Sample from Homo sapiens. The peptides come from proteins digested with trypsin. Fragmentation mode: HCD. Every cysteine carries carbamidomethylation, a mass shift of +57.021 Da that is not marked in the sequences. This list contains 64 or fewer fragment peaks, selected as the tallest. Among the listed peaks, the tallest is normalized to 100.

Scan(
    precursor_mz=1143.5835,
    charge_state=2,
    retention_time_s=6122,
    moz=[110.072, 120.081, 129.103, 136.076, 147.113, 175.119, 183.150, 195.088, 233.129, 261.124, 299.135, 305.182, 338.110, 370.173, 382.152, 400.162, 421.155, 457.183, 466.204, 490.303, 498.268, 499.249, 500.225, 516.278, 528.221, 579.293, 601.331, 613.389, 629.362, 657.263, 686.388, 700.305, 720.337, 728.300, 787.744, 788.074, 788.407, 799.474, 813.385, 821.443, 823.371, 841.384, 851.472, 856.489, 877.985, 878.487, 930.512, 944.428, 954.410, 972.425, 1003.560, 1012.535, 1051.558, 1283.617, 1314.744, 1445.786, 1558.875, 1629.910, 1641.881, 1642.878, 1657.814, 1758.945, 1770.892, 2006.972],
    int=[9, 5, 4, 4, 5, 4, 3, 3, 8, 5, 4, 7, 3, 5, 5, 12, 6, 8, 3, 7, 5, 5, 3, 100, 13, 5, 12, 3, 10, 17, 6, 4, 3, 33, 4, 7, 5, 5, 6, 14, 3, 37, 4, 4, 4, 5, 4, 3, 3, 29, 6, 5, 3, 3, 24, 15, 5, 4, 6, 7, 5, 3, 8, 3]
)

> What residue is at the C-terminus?
K = lysine.

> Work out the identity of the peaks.
* 110.072 = imm. H
* 120.081 = imm. F
* 129.103 = y1-H2O
* 147.113 = y1
* 195.088 = int(HG)
* 299.135 = int(PNS)
* 305.182 = y3
* 370.173 = int(PNSA)
* 382.152 = b3-H2O
* 400.162 = b3
* 457.183 = b4
* 498.268 = y5-H2O
* 499.249 = y5-NH3
* 500.225 = a5
* 516.278 = y5
* 528.221 = b5
* 629.362 = y6
* 657.263 = b6
* 686.388 = int(PTIFNL)
* 700.305 = a7
* 728.300 = b7
* 813.385 = a8
* 823.371 = b8-H2O
* 841.384 = b8
* 856.489 = y8
* 944.428 = a9
* 954.410 = b9-H2O
* 972.425 = b9
* 1003.560 = y9
* 1012.535 = y19^2
* 1283.617 = b12
* 1314.744 = y12
* 1445.786 = y13
* 1558.875 = y14
* 1629.910 = y15
* 1657.814 = b15
* 1758.945 = y16
* 1770.892 = b16

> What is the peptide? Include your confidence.
* FDHGAEAIMPTIFNLIPNSAK, probability 0.99

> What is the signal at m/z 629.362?
The ion at m/z 629.362 is y6, corresponding to the last 6 residues (IPNSAK), charge 1+.

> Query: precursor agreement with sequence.
The calculated m/z equals 1143.5830; accordingly, the error equals +0.4 ppm.